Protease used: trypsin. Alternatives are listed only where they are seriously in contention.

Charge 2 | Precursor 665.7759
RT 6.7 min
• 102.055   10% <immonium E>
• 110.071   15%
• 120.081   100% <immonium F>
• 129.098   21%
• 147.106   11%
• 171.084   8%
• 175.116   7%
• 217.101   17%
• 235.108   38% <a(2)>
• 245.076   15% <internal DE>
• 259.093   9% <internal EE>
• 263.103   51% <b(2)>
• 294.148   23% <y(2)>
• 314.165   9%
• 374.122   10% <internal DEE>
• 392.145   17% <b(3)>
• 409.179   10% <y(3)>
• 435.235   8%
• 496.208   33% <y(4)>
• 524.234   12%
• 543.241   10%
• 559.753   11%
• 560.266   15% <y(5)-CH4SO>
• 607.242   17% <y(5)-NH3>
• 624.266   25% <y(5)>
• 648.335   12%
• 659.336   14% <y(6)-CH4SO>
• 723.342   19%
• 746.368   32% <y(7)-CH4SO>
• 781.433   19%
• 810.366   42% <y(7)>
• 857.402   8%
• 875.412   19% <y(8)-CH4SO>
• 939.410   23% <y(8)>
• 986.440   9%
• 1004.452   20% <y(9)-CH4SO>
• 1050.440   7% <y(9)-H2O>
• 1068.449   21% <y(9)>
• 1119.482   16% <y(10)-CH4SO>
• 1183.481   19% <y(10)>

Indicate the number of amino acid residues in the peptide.
Length: 11 residues.

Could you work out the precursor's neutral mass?
1329.537 Da, obtained as 2 × (m/z − 1.00728).

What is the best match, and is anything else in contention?
FDEESVQSDM[+15.9949]K 99%

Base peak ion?
The signal at m/z 120.081 corresponds to immonium F, namely the immonium ion of phenylalanine.